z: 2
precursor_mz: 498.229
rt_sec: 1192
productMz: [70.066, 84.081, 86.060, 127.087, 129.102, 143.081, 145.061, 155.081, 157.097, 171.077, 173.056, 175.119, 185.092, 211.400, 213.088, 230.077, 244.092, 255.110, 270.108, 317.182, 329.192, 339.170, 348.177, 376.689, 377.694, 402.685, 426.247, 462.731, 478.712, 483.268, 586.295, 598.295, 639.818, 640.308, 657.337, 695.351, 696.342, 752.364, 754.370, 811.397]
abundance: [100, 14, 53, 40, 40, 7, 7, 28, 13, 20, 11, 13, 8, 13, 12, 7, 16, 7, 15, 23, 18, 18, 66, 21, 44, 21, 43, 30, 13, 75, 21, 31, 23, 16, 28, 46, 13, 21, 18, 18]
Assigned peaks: 70.066 (immonium P) | 127.087 (int GP-CO) | 145.061 (a2) | 155.081 (int GP) | 173.056 (b2) | 175.119 (y1) | 185.092 (int PD-CO) | 213.088 (int PD) | 244.092 (b3) | 270.108 (int GPD) | 329.192 (y3) | 339.170 (y7-H2O²⁺) | 348.177 (y7²⁺) | 376.689 (y8²⁺) | 426.247 (y4) | 483.268 (y5) | 598.295 (y6) | 695.351 (y7) | 752.364 (y8)
Hits:
- GDAGPDGPPGR: 99%
PTMs: none
Calculated monoisotopic mass: 994.4468 Da
Matched intensity: 57%
Bond coverage: 8 of 10
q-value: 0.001
Protein: Collagen type V alpha 3 chain (Col5a3, Q9JLI2)
Protein's organism: Mus musculus
Neutral mass: 994.443 Da
Order taken from the database: G1-D2, P9-G10

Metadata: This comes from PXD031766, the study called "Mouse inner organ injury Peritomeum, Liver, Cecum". Taxonomy: Mus musculus. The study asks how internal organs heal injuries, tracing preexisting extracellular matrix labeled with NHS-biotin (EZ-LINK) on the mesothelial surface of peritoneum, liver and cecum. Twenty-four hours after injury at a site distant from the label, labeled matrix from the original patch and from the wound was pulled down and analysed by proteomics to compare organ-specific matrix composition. Recorded for this sample: strain: C57BL/6J; genotype: wild type; material: peritoneum; site: distant wound; treatment: surface matrix labeling with NHS-biotin and distant injury; time: 24 hours post injury; extract: streptavidin pulldown of biotin-labeled matrix. Digestion enzyme: trypsin. Mass spectrometer Q Exactive HF, fragmentation HCD.